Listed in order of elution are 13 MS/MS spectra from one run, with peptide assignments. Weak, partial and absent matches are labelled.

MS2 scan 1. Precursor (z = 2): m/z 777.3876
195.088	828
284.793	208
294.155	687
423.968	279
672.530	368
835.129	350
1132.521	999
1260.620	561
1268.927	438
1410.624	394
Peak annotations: b2+ = 195.088, b3+ = 294.155, y10+ = 1132.521, y11+ = 1260.620
Peptide: GHVKPGSYLDSHEK
Estimated confidence: low

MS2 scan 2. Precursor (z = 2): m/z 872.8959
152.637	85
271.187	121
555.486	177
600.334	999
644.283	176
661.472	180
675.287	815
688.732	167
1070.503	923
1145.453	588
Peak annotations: y5+ = 600.334, b7+ = 675.287, y9+ = 1070.503, b11+ = 1145.453
Peptide: GESSDKAPEEDPVQEK
Estimated confidence: low

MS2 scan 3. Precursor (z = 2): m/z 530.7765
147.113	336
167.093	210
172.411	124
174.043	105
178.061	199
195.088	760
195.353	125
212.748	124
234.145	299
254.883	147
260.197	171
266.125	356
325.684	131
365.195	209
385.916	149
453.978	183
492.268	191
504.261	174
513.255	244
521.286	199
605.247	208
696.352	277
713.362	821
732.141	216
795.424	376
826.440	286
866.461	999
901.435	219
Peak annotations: y1+ = 147.113, a2+ = 167.093, b2+ = 195.088, y2+ = 260.197, b3+ = 266.125, b4+ = 365.195, y6+ = 696.352, y7+ = 795.424, y8+ = 866.461
Peptide: GHAVYSGELK
Estimated confidence: very high
Modified residues: none
Precursor mass error: +3.3 ppm

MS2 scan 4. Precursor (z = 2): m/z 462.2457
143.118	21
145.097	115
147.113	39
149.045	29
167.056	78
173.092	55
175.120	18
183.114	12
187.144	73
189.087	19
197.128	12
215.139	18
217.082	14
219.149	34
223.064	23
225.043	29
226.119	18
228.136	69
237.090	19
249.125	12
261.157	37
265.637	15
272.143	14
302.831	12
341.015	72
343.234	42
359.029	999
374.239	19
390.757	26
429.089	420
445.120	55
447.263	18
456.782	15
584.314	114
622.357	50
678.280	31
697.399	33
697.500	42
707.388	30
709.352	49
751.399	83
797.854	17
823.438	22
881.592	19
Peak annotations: a2+ = 145.097, y1+ = 147.113, b2+ = 173.092, y2+ = 261.157, y3+ = 374.239, y5+ = 622.357, y6+ = 751.399
Peptide: TAETFLNK
Estimated confidence: high
Modified residues: none
Precursor mass error: +0.9 ppm

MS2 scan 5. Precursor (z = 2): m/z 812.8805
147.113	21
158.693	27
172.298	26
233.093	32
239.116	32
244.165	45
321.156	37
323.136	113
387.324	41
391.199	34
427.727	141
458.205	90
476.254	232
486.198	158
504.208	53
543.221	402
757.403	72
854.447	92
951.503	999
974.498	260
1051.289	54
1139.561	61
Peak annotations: b3+ = 323.136, y8++ = 427.727, a4+ = 458.205, y9++ = 476.254, b4+ = 486.198, b5+ = 543.221, y8+ = 854.447, y9+ = 951.503, y11+ = 1139.561
Peptide: [Gln->pyro-Glu]-QPNYGMPPPGSQVNR
Estimated confidence: high
Modified residues: cyclisation to pyroglutamate on the N-terminus
Precursor mass error: +0.0 ppm

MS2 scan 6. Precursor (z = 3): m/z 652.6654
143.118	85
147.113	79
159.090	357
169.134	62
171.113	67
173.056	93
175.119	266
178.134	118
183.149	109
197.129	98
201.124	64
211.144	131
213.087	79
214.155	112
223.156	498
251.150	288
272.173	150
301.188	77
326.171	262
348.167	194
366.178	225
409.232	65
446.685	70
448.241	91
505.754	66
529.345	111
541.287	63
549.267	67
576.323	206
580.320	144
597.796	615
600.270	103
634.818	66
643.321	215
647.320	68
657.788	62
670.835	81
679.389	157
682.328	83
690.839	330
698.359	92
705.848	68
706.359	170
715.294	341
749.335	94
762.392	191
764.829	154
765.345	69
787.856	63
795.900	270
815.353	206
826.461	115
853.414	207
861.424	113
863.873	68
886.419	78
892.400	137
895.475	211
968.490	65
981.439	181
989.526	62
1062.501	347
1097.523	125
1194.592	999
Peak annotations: immonium W = 159.090, y1+ = 175.119, int(PL-CO) = 183.149, int(PL) = 211.144, int(DP) = 213.087, a2+ = 223.156, b2+ = 251.150, int(IDP) = 326.171, b3-H2O+ = 348.167, b3+ = 366.178, y7++ = 448.241, y8++ = 505.754, y4+ = 529.345, y9++ = 549.267, b5+ = 576.323, y10++ = 597.796, y11-NH3++ = 682.328, y11++ = 690.839, b6+ = 762.392, y13++ = 795.900, y14++ = 853.414, y7+ = 895.475, y9+ = 1097.523, y10+ = 1194.592
Peptide: HIDPLWPSDHNDQLLR
Estimated confidence: very high
Modified residues: none
Precursor mass error: +4.8 ppm

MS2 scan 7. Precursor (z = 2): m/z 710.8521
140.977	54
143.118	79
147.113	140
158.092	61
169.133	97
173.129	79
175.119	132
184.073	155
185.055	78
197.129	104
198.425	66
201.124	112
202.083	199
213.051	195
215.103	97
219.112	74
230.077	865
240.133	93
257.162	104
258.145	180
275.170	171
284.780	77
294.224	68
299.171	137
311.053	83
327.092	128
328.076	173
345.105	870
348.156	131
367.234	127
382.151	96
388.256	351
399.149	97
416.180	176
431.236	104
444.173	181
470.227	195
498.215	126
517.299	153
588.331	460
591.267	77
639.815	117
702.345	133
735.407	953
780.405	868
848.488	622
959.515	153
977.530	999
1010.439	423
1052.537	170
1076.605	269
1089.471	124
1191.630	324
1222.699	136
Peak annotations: y1+ = 147.113, a2+ = 202.083, b2-NH3+ = 213.051, int(DV) = 215.103, int(FA) = 219.112, b2+ = 230.077, y2-H2O+ = 257.162, y2-NH3+ = 258.145, y2+ = 275.170, b3-H2O+ = 327.092, b3-NH3+ = 328.076, b3+ = 345.105, int(FAE) = 348.156, y3+ = 388.256, a4+ = 416.180, b4+ = 444.173, y4+ = 517.299, y5+ = 588.331, parent-NH3++ = 702.345, y6+ = 735.407, y7+ = 848.488, y8-H2O+ = 959.515, y8+ = 977.530, y9+ = 1076.605, y10+ = 1191.630
Peptide: NDDVELFAELQK
Estimated confidence: very high
Modified residues: none
Precursor mass error: +1.0 ppm

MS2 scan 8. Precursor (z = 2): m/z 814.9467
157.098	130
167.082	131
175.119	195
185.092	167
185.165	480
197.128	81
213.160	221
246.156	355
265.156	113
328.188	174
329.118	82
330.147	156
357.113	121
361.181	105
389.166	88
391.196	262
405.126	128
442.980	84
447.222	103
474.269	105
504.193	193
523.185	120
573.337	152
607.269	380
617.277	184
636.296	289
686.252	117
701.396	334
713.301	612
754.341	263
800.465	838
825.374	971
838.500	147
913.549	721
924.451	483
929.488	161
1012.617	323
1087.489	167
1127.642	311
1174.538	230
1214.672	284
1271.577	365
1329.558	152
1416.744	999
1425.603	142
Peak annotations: y1+ = 175.119, a2+ = 185.165, b2+ = 213.160, y2+ = 246.156, b3+ = 328.188, y3+ = 361.181, int(SSDV) = 389.166, int(DSSD) = 405.126, y4+ = 474.269, y5+ = 573.337, b6+ = 617.277, y6+ = 701.396, y7+ = 800.465, y8+ = 913.549, y9+ = 1012.617, y10+ = 1127.642, y11+ = 1214.672, y13+ = 1416.744
Peptide: VIDSSDVIVQVIDAR
Estimated confidence: very high
Modified residues: none
Precursor mass error: +0.5 ppm

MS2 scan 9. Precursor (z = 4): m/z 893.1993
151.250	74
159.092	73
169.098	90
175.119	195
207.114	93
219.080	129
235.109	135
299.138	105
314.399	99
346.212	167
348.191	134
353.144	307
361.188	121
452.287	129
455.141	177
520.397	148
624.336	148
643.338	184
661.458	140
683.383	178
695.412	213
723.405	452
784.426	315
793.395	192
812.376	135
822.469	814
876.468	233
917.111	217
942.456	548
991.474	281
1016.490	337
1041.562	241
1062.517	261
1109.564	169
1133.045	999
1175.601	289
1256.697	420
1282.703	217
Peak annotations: b2+ = 169.098, int(SF-CO) = 207.114, int(SF) = 235.109, y4+ = 346.212, int(ISF) = 348.191, b5+ = 452.287, b7+ = 624.336, y7+ = 683.383, a8+ = 695.412, b8+ = 723.405, y22+++ = 793.395, b9+ = 822.469, y18++ = 942.456, y11+ = 1041.562, y21++ = 1133.045, y13+ = 1282.703
Peptide: APIAVGDVVPDGTISFFDENDQLQTASVHSLAAGK
Estimated confidence: high
Modified residues: none
Precursor mass error: -0.1 ppm

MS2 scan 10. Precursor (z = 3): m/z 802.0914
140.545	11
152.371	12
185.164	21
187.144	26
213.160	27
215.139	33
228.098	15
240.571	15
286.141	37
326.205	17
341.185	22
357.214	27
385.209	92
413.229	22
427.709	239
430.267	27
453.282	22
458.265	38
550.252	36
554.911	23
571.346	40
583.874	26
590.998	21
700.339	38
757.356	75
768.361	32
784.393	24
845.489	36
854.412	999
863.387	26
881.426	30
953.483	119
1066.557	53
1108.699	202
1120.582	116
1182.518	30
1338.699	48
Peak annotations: int(VI-CO) = 185.164, a2+ = 187.144, int(VI) = 213.160, b2+ = 215.139, b4-H2O+ = 341.185, int(GSVI) = 357.214, y3+ = 413.229, y8++ = 427.709, a5+ = 430.267, b5+ = 458.265, b6+ = 571.346, y6+ = 700.339, y7+ = 757.356, y8+ = 854.412, y9+ = 953.483, y10+ = 1066.557, b11+ = 1120.582, b13+ = 1338.699
Peptide: LTGSVISSFLDFALVPGSEAHTR
Estimated confidence: high
Modified residues: none
Precursor mass error: +3.7 ppm

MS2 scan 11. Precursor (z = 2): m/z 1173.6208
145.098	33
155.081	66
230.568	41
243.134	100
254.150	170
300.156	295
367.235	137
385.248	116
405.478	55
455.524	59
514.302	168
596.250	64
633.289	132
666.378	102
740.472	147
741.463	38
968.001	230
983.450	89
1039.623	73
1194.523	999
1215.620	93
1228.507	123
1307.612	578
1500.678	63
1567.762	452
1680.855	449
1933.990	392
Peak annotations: int(PG) = 155.081, b2+ = 243.134, int(PGV) = 254.150, b3+ = 300.156, int(LPGV) = 367.235, int(PGVLF) = 514.302, y5+ = 633.289, b7+ = 666.378, b10+ = 1039.623, y10+ = 1194.523, y11+ = 1307.612, y13+ = 1567.762, y14+ = 1680.855, y17+ = 1933.990
Peptide: LEGLPGVLFILPDSYVDQENK
Estimated confidence: high
Modified residues: none
Precursor mass error: +4.9 ppm

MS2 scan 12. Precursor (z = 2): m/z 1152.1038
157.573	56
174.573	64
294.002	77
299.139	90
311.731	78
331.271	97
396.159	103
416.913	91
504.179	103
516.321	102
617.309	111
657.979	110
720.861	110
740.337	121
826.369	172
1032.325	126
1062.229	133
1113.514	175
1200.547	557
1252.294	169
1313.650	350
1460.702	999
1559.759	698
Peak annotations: y8+ = 826.369, y11+ = 1113.514, y12+ = 1200.547, y14+ = 1460.702, y15+ = 1559.759
Peptide: SLLGPYLVFLSSTVSGYEGTGR
Estimated confidence: high
Modified residues: none
Precursor mass error: +3.7 ppm

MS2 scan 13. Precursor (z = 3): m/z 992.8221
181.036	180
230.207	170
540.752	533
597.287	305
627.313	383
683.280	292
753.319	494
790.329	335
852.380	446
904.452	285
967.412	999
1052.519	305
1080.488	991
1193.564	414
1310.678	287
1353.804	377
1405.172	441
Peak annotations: b10++ = 540.752, b11++ = 597.287, y5+ = 627.313, b7+ = 753.319, b8+ = 852.380, b9+ = 967.412, b10+ = 1080.488, b11+ = 1193.564
Peptide: HNAETEAVDLLMDVEDLDLLLEHVDK
Estimated confidence: low

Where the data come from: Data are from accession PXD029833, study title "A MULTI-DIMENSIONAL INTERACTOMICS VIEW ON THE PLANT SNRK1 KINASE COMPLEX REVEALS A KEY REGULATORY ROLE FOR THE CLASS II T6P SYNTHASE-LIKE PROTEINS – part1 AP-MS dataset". Source species: Arabidopsis thaliana. Protease used: trypsin.